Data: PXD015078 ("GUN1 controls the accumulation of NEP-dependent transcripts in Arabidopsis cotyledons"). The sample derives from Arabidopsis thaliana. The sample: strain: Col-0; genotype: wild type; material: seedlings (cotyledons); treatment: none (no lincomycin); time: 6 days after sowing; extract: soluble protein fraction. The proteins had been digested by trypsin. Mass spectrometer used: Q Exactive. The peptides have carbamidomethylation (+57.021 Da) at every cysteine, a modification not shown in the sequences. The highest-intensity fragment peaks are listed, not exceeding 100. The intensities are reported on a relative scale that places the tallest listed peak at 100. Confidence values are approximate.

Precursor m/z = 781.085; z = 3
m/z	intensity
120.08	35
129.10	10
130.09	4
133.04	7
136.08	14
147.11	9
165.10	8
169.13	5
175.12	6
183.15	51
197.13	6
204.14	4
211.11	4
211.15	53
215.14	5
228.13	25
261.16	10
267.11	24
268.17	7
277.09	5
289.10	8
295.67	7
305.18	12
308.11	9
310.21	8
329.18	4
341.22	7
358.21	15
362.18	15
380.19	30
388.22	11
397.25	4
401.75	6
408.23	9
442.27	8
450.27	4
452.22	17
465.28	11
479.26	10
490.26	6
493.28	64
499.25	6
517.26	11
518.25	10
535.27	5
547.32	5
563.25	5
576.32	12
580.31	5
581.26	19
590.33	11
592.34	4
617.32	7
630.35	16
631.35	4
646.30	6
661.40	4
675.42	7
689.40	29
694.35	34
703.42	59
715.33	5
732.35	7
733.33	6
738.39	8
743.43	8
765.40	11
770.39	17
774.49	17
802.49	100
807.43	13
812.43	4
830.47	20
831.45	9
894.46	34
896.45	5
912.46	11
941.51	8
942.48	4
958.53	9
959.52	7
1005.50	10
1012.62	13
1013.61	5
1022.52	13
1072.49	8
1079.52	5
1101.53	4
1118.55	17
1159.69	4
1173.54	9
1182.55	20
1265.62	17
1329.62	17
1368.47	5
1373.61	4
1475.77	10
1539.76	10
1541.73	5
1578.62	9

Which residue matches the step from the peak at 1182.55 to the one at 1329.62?
The residue matching the gap of 147.07 is phenylalanine (F), residue mass 147.07.

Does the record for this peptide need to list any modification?
Yes, record oxidation on M17.

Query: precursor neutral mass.
2340.233 Da; that is (m/z − 1.00728) times 3.

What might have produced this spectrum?
HELLPLVPLFCQSLLEM[+15.9949]GTK
Conf.: very high

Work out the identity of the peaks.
{"147.11": "y1", "305.18": "y3", "452.22": "y4", "581.26": "y5", "694.35": "y6", "807.43": "y7", "894.46": "y8", "1022.52": "y9", "1182.55": "y10", "1329.62": "y11", "1539.76": "y13", "770.39": "y13^2+", "267.11": "b2", "380.19": "b3", "493.28": "b4", "590.33": "b5", "295.67": "b5^2+", "703.42": "b6", "802.49": "b7", "401.75": "b7^2+", "450.27": "b8^2+", "1012.62": "b9", "1159.69": "b10", "129.10": "y1-H2O", "130.09": "y1-NH3", "388.22": "y4-CH4SO", "517.26": "y5-CH4SO", "563.25": "y5-H2O", "630.35": "y6-CH4SO", "743.43": "y7-CH4SO", "830.47": "y8-CH4SO", "1005.50": "y9-NH3", "1118.55": "y10-CH4SO", "1265.62": "y11-CH4SO", "1475.77": "y13-CH4SO", "738.39": "y13-CH4SO^2+", "362.18": "b3-H2O", "465.28": "a4", "675.42": "a6", "774.49": "a7", "169.13": "VP-CO internal", "183.15": "LP-CO internal", "197.13": "VP internal", "211.15": "LP internal", "277.09": "EM[+15.9949] internal", "289.10": "CQ internal", "308.11": "FC internal", "310.21": "PLV internal", "329.18": "QSL internal", "358.21": "PLF internal", "442.27": "QSLL internal", "518.25": "PLFC internal", "733.33": "PLFCQS internal", "120.08": "Imm-F", "133.04": "Imm-C(cam)"}